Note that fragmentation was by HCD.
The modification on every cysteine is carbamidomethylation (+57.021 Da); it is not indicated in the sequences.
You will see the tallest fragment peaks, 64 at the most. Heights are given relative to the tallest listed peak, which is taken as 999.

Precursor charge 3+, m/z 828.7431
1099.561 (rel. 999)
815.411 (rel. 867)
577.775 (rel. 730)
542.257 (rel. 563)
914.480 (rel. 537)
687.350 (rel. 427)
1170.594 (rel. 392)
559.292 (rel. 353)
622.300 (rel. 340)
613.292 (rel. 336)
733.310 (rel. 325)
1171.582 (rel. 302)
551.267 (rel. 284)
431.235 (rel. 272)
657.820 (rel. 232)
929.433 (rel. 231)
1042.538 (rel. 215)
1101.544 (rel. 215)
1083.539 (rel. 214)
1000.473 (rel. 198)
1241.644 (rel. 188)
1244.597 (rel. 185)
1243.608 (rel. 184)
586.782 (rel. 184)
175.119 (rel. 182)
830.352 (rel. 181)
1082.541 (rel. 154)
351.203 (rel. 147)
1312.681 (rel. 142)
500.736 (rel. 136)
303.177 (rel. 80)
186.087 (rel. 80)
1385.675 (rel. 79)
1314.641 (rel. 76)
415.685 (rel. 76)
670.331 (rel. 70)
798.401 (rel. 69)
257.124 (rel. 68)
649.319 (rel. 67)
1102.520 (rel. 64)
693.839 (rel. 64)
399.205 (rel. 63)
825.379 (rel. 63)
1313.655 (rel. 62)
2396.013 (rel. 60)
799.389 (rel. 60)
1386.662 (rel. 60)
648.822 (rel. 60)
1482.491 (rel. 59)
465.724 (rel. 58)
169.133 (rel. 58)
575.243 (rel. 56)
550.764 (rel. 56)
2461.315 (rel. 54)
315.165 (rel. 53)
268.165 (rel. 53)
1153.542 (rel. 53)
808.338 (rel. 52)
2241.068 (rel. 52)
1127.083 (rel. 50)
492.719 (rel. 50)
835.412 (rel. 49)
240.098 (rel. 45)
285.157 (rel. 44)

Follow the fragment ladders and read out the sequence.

The 3+ precursor at m/z 828.7431 corresponds to a neutral mass of 2483.207 Da.

The y series is read from the C-terminus and starts from water plus a proton (19.018):
y1 175.119: +156.101 = R
y2 303.177: +128.058 = Q
y3 431.235: +128.058 = Q
y4 559.292: +128.057 = Q
y5 687.350: +128.058 = Q
y6 815.411: +128.061 = Q
y7 914.480: +99.069 = V
y8 1042.538: +128.058 = Q
y9 1099.561: +57.023 = G
y10 1170.594: +71.033 = A
y11 1241.644: +71.050 = A
y12 1312.681: +71.037 = A
Mass difference, last y ion to MH+: 1171.53 = an unresolved gap

The b series is read from the N-terminus and starts from a proton (1.007):
b? 575.243: +574.236 = an unresolved gap
b? 733.310: +158.067 = a gap that may be A + S, or G + T (this step gives no order)
b? 830.352: +97.042 = P
b? 929.433: +99.081 = V
b? 1000.473: +71.040 = A
b? 1243.608: +243.135 = a gap that may be D + K, or R + S (this step gives no order)
b? 1314.641: +71.033 = A
b? 1385.675: +71.034 = A

From b 1000.473, y 1312.681 and the neutral mass: 172.07 = a gap that may be A + T, or D + G (this step gives no order)

Combined: [574.236 Da][158.067 Da]PVA[172.07 Da]AAAGQVQQQQQR. These steps give only the mass of each gap.

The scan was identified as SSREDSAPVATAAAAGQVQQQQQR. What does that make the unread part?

574.236 = SSRED (calculated 574.235)
158.067 = SA (calculated 158.069)
172.07 = TA (calculated 172.085)
Calculated mass 2483.211 Da; observed 2483.207 Da.

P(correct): 0.99
Fragment assignments:
  175.119 y1
  186.087 int. GQ
  257.124 int. QQ
  268.165 int. APV
  285.157 int. GQV
  303.177 y2
  315.165 int. ATAA
  415.685 b8^2+
  431.235 y3
  500.736 b10^2+
  542.257 b11-18^2+
  551.267 b11^2+
  559.292 y4
  575.243 b5
  577.775 b12-18^2+
  586.782 b12^2+
  613.292 b13-18^2+
  622.300 b13^2+
  648.822 b14-18^2+
  649.319 b14-18^2+ 13C
  657.820 b14^2+
  670.331 y5-17
  687.350 y5
  733.310 b7
  798.401 y6-17
  815.411 y6
  830.352 b8
  835.412 b18^2+
  914.480 y7
  929.433 b9
  1000.473 b10
  1042.538 y8
  1082.541 y9-17
  1099.561 y9
  1170.594 y10
  1241.644 y11
  1243.608 b13
  1312.681 y12
  1314.641 b14
  1385.675 b15